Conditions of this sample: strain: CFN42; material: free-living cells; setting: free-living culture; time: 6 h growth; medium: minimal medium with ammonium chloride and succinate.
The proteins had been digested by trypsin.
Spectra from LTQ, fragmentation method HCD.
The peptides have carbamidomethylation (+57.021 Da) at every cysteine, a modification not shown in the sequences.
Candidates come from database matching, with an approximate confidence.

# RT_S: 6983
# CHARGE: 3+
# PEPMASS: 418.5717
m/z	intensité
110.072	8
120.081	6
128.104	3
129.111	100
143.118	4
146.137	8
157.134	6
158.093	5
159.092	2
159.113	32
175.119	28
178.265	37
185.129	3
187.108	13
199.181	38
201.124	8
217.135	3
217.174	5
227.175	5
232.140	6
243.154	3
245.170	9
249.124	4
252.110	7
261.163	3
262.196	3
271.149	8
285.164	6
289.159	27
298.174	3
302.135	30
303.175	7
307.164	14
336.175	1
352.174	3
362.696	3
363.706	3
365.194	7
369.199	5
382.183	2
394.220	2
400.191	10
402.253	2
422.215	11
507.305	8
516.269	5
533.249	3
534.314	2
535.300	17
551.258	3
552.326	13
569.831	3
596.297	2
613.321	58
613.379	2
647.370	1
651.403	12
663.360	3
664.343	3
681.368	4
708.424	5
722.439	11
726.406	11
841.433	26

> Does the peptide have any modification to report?
None.

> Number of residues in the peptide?
11 residues.

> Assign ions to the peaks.
175.119: y1 +R, 232.140: y2 +G, 369.199: y3 +H, 516.269: y4 +F, 613.321: y5 +P, 307.164: y5^2+, 726.406: y6 +L, 363.706: y6^2+, 841.433: y7 +D, 227.175: b2 +LI, 158.093: y1-NH3, 352.174: y3-NH3, 596.297: y5-NH3, 199.181: a2, 302.135: int(SVD), 110.072: H immonium, 120.081: F immonium

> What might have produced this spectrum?
LISVDLPFHGR, probability 99%

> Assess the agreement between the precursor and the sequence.
From the calculated m/z, 418.5715, an error of +0.4 ppm follows.

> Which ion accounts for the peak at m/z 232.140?
The peak at m/z 232.140 belongs to y2, i.e. the last 2 residues (GR), charge 1+.

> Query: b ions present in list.
b2.

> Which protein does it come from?
Hydrolase protein (RHE_PD00110, Q8KL30), residues 190 to 200.